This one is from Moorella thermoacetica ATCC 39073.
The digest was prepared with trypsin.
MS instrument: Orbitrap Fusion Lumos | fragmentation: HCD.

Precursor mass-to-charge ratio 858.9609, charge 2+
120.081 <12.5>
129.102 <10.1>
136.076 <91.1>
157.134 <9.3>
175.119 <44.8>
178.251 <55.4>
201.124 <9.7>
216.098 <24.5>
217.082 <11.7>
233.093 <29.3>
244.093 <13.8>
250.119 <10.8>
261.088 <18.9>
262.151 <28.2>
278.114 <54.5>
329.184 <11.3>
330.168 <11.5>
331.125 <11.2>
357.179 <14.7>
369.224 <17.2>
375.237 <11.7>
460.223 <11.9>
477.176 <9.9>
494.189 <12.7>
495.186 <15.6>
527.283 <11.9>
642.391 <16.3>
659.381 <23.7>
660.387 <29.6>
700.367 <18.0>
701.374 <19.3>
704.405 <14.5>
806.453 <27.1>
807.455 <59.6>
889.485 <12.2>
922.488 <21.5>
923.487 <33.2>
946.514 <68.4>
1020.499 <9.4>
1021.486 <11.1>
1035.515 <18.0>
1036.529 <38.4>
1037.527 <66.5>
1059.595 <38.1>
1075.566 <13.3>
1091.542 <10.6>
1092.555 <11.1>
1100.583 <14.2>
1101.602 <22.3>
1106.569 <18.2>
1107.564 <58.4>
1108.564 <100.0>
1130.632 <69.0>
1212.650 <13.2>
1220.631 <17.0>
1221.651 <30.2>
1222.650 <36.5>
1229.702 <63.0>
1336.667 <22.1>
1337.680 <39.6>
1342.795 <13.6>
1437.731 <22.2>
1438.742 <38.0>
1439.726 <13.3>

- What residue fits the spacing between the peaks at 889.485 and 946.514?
  The peaks are 57.029 apart, matching glycine (G) with residue mass 57.021.

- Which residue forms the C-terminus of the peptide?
  Arginine, written R.

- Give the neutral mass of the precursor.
  1715.907 Da, obtained as 2 × (m/z − 1.00728).

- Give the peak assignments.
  {"y1 +R": 175.119, "y6": 704.405, "y8 +NA": 889.485, "y9 +G": 946.514, "y10 +I": 1059.595, "y11 +A": 1130.632, "y12 +V": 1229.702, "y13 +I": 1342.795, "b12-H2O": 1092.555, "int. DGA": 244.093, "int. DGAI": 357.179, "immonium F": 120.081}

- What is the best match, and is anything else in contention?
  MDGAIVAIGNAPTALFR, 99%